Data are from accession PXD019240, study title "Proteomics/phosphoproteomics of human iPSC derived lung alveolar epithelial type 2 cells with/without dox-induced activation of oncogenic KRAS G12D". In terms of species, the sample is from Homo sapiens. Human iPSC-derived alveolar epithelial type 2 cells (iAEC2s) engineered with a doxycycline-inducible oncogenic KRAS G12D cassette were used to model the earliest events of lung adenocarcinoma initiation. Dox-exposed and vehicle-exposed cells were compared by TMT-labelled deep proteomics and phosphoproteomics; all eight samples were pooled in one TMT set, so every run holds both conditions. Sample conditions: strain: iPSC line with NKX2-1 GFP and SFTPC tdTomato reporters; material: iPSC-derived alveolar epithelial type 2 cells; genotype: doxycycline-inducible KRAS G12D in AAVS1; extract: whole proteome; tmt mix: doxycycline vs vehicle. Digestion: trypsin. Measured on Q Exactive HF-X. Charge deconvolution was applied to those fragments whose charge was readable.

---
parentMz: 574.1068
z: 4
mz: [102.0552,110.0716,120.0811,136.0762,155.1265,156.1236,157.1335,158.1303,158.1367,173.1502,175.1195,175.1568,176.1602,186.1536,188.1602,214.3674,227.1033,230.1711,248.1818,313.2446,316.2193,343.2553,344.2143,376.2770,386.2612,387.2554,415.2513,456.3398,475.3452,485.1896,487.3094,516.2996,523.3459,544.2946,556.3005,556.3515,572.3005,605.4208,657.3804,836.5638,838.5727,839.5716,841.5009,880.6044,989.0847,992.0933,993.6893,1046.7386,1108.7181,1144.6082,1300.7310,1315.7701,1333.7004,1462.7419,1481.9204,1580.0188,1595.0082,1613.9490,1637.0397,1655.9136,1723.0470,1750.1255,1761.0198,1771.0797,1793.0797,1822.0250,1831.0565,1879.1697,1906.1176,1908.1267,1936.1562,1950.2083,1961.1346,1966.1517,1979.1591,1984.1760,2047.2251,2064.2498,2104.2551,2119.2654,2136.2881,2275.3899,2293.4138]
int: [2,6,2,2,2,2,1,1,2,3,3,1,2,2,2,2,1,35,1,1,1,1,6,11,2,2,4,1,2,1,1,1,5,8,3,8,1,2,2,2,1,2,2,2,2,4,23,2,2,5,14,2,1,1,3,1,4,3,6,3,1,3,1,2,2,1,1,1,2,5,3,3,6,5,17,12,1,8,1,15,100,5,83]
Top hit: [+229.1629]-NAEIGNK[+229.1629]DIK[+229.1629]FK[+229.1629] - 0.99
Modified residues: a TMT 6/10/11-plex tag on the N-terminus, a TMT 6/10/11-plex tag on K7, a TMT 6/10/11-plex tag on K10 and a TMT 6/10/11-plex tag on K12
Chemical formula: C93[13C]16H181N21[15N]4O27
Matched intensity: 44%
Cleavages seen: 10 of 11
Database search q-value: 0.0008
Source protein: Dolichyl-diphosphooligosaccharide--protein glycosyltransferase subunit STT3B (STT3B, Q8TCJ2)
Location: 743-754
Neutral mass: 2292.398 Da
Interpreted peaks: {"y1": 376.2770, "y2": 523.3459, "y3": 880.6044, "y4": 993.6893, "y5": 1108.7181, "y7": 1580.0188, "y8": 1637.0397, "y9": 1750.1255, "y10": 1879.1697, "y11": 1950.2083, "b1": 344.2143, "b2": 415.2513, "b3": 544.2946, "b4": 657.3804, "b8": 1300.7310, "b10": 1771.0797, "a1": 316.2193, "a2": 387.2554, "a3": 516.2996, "precursor": 2293.4138, "imm E": 102.0552, "imm F": 120.0811, "tag ion": 230.1711}